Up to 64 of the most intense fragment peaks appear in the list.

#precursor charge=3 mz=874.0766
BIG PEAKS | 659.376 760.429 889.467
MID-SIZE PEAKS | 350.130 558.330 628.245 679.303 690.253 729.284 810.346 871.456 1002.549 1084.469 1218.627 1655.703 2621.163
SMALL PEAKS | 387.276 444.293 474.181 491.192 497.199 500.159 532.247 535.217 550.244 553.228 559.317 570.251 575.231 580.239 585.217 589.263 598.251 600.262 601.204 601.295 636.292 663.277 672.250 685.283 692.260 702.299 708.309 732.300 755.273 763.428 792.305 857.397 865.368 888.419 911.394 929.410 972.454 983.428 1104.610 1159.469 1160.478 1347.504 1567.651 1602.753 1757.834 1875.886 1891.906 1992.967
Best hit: GYEFMTVTATDADDTIETTNGIVR
Posterior probability: 99%
Next best: nothing close
Modifications: none
Elemental formula: C111H174N28O43S
Monoisotopic mass: 2619.2010 Da
Cleavages seen: 13 of 23
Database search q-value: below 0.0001
Neutral mass: 2619.208 Da
Fragment annotation: {"889.467": "y8", "760.429": "y7", "659.376": "y6", "810.346": "b7-H2O", "1002.549": "y9", "628.245": "b5", "729.284": "b6", "558.330": "y5", "350.130": "b3", "1218.627": "y11", "871.456": "y8-H2O", "1602.753": "y15-H2O", "1992.967": "y19", "444.293": "y4", "888.419": "y17-NH3 2+", "911.394": "b8-H2O", "1891.906": "y18", "497.199": "b4", "387.276": "y3", "929.410": "b8", "601.295": "y11-NH3 2+"}

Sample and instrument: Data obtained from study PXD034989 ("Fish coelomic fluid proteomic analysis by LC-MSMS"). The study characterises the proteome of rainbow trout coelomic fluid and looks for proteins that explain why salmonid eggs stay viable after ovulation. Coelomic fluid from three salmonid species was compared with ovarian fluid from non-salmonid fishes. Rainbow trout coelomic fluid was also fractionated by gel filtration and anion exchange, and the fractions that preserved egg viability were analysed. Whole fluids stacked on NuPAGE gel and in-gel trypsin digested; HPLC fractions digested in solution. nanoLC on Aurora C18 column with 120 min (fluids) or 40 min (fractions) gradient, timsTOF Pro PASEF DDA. The digesting enzyme was trypsin. The instrument in this experiment was timsTOF Pro.